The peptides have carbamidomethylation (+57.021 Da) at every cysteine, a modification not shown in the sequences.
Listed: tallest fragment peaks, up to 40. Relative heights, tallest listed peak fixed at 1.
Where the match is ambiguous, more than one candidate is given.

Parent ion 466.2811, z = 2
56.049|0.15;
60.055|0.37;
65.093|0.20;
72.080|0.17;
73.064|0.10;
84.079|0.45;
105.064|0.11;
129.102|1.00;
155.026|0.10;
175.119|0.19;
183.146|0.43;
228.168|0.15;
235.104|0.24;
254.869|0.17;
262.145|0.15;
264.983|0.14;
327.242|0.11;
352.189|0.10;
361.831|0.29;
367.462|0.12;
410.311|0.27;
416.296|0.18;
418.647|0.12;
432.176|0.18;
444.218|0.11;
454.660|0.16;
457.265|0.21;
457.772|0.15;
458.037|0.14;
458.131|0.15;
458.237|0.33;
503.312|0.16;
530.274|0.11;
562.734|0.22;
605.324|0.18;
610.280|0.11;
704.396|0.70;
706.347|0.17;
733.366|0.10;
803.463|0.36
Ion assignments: y1 +R 175.119, y5 605.324, y6 +V 704.396, y7 +V 803.463, b2 +KV 228.168, b3 +V 327.242, p-NH3(2+) 457.772, immonium V 72.080
Plausible peptides:
* KVVTELSR - 0.95
Calculated monoisotopic mass: 930.5498 Da; Mass error: -2.3 ppm; Explained intensity: 23%; Bond coverage: 4 of 7; Order taken from the database: T4-S7

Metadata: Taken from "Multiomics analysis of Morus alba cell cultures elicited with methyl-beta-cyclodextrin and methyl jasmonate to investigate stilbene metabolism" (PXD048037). Source organism: Morus alba. Sample details: material: suspension culture cells; extract: total protein, phenol extraction, tryptic digest; time: 24 h. Protease for the digest: trypsin. Instrument: 6550 iFunnel Q-TOF LC/MS; fragmentation: CID.